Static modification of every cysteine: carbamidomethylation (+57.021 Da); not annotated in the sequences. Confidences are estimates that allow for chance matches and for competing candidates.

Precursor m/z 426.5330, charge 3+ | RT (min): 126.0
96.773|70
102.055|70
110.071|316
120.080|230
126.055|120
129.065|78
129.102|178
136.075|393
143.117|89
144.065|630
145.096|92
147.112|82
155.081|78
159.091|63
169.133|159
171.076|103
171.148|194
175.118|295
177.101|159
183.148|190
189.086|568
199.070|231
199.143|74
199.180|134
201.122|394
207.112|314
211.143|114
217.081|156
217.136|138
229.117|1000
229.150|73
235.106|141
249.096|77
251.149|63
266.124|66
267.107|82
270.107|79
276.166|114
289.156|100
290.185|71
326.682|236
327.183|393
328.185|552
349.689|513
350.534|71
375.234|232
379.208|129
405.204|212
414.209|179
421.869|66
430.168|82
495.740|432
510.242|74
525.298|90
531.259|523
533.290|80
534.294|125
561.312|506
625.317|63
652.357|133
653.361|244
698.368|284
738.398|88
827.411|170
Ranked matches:
1. DTAYEHWVTR [confident, 99%]
Mods: none; Chemical formula: C57H80N16O18; Theoretical neutral mass: 1276.5836 Da; Precursor error: -5.1 ppm; Bond coverage: 8 of 9; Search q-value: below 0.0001; Measured neutral mass: 1276.577 Da
Fragment assignments:
m/z 175.118: y1 +R
m/z 276.166: y2 +T
m/z 375.234: y3 +V
m/z 561.312: y4 +W
m/z 698.368: y5 +H
m/z 349.689: y5++
m/z 827.411: y6 +E
m/z 414.209: y6++
m/z 495.740: y7++ +Y
m/z 531.259: y8++ +A
m/z 217.081: b2 +DT
m/z 405.204: y6-H2O++
m/z 199.070: b2-H2O
m/z 270.107: b3-H2O
m/z 189.086: a2
m/z 201.122: int VT
m/z 207.112: int AY-CO
m/z 235.106: int AY
m/z 249.096: int EH-H2O
m/z 267.107: int EH
m/z 430.168: int YEH
m/z 102.055: E immonium
m/z 110.071: H immonium
m/z 136.075: Y immonium
m/z 159.091: W immonium

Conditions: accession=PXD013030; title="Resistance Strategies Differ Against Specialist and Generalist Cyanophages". The sample: organism: Synechococcus; treatment: cyanophage infection. Enzyme: trypsin. MS instrument: Q Exactive | fragmentation: HCD.